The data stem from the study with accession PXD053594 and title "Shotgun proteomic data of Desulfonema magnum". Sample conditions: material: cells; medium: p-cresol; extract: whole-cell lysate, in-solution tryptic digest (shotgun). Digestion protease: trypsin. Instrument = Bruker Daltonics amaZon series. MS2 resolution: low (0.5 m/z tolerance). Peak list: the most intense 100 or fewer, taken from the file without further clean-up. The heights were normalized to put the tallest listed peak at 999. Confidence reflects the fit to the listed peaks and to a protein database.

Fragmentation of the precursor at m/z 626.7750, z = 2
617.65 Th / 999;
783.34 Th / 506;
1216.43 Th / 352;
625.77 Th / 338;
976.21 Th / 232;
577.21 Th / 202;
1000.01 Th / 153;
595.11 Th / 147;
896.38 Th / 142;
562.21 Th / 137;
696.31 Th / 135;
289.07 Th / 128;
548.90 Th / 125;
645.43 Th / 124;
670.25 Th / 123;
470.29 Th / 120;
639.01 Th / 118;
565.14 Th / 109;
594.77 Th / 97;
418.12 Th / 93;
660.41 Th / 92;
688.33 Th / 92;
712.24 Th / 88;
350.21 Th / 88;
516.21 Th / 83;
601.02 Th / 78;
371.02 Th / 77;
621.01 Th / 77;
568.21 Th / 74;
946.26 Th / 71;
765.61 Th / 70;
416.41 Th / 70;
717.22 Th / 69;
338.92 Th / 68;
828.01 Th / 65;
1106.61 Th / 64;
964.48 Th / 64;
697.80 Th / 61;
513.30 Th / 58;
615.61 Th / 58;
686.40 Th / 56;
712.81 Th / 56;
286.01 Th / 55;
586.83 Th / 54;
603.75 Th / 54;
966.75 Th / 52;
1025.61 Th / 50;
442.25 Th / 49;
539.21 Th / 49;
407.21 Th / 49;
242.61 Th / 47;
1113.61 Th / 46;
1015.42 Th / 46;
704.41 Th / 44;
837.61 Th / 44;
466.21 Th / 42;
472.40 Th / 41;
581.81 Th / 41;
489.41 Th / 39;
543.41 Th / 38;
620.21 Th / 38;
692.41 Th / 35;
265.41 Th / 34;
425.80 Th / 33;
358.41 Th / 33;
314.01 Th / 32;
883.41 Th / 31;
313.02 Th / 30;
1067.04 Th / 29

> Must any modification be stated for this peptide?
Yes. Modification list: oxidation on M8.

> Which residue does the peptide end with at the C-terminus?
R = arginine.

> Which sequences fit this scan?
* VGAELSMM[+15.9949]ENR, probability 85%
* VGAELSM[+15.9949]MENR, probability 10%

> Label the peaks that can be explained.
y2 = 289.07 | y3 = 418.12 | y4 = 565.14 | y5 = 696.31 | y6 = 783.34 | y7 = 896.38 | y8^2 = 513.30 | y9^2 = 548.90 | y10^2 = 577.21 | b5 = 470.29 | b7 = 688.33 | b9 = 964.48 | b6-18 = 539.21 | b7-18 = 670.25 | a5 = 442.25 | p-18^2 = 617.65

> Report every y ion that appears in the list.
y2, y3, y4, y5, y6, y7, y8, y9 and y10.